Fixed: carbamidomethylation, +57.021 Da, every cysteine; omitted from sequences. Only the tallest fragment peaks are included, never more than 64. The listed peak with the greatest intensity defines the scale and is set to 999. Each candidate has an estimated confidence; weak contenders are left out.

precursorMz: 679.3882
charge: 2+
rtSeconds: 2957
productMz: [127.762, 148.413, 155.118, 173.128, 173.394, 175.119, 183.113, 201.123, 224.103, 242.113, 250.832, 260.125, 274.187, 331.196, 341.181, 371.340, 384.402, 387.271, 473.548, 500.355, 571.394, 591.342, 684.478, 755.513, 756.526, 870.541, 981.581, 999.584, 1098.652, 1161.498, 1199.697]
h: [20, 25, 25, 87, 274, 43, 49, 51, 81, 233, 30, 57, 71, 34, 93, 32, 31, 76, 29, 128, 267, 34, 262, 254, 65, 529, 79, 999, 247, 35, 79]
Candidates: {"ASTVEDALALLVR": "high, 99%"}
Modifications: none
Molecular formula: C59H104N16O20
Bonds covered: 11 of 12
Source protein: Carbon monoxide dehydrogenase medium chain (cutM2, A0A0D8FV11)
Order taken from the database: A1-S2
Peak identities: 173.128 int. TV-28 | 175.119 y1 | 183.113 int. TV-18 | 201.123 int. TV | 242.113 b3-18 | 260.125 b3 | 274.187 y2 | 341.181 b4-18 | 387.271 y3 | 500.355 y4 | 571.394 y5 | 591.342 y11-18^2 | 684.478 y6 | 755.513 y7 | 870.541 y8 | 981.581 y9-18 | 999.584 y9 | 1098.652 y10 | 1199.697 y11

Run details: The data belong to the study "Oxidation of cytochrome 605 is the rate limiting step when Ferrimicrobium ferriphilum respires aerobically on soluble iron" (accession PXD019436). Species: Ferrimicrobium acidiphilum DSM 19497. Conditions of this sample: run type: fraction series; strain: DSM 19497; material: cells; fraction: basic reverse phase fraction 02. Proteins were digested with trypsin. MS2 spectra: HCD, acquired on Orbitrap Fusion.